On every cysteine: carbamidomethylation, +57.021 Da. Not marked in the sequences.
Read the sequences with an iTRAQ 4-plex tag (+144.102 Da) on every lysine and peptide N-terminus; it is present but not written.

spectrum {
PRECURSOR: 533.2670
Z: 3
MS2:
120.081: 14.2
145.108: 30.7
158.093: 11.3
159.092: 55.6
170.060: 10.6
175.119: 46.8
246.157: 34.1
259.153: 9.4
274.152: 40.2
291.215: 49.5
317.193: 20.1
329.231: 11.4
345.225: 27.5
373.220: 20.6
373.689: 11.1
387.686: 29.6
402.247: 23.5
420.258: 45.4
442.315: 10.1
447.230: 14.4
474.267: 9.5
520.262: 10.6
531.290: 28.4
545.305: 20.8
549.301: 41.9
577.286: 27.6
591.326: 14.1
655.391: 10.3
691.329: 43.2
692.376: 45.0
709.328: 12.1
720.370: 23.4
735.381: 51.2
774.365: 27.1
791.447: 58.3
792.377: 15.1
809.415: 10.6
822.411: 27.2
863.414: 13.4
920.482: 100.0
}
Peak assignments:
mz,ion
291.215,y1
420.258,y2
549.301,y3
735.381,y4
259.153,b1
520.262,b4
577.286,b5
691.329,b6
792.377,b7
863.414,b8
402.247,y2-H2O
531.290,y3-H2O
774.365,b7-H2O
120.081,immonium F
159.092,immonium W
145.108,whole tag
Suggested sequence: NFGGGNTAWEEK
Probability: 99%
Not ruled out: none close
Calculated mass: 1596.7776 Da
Source protein: Protein disulfide isomerase Creld2 (Creld2, Q9CYA0)
Protein's organism: Mus musculus

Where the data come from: The material is from Mus musculus. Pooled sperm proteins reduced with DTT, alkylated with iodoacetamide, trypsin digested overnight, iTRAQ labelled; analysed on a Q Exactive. Sample details: material: sperm; itraq mix: Cmtm4 knockout and wild type. Proteolytic enzyme: trypsin. The experiment used Q Exactive as its mass spectrometer.